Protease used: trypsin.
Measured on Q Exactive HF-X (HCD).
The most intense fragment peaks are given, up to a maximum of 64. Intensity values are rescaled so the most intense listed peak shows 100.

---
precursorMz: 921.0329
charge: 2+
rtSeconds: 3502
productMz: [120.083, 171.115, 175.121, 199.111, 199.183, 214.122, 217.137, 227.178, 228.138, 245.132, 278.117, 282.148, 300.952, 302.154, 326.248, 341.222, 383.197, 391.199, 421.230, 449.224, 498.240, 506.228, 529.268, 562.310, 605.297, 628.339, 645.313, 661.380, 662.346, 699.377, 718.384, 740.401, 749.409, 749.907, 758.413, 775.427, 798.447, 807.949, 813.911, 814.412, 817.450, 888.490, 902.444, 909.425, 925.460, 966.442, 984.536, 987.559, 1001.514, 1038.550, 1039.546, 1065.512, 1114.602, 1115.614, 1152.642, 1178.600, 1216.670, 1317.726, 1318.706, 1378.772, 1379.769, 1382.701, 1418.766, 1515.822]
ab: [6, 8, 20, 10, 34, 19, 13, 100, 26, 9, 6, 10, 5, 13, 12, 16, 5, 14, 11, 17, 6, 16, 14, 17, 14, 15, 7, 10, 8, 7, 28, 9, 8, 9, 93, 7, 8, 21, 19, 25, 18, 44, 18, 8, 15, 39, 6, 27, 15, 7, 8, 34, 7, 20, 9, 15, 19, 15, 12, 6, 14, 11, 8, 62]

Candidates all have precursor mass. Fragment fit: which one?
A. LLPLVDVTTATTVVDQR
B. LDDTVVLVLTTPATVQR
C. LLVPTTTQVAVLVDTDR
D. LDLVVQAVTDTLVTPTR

(C)
The number of matched b and y ions is 3 for A, 1 for B, 17 for C and 1 for D.

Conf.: almost certain
Assignments:
227.178  b2
758.413  y14++
1515.822  y14
888.490  y8
199.183  a2
718.384  y6
987.559  y9
228.138  int(QV)
807.949  y15++
1115.614  y10
175.121  y1
1216.670  y11
817.450  y7
506.228  y4
1317.726  y12
628.339  int(PTTTQV)
391.199  y3
529.268  int(PTTTQ)
605.297  y5
326.248  b3
199.111  int(PT)
749.907  y14-NH3++
1418.766  y13
749.409  y14-H2O++
171.115  int(VA)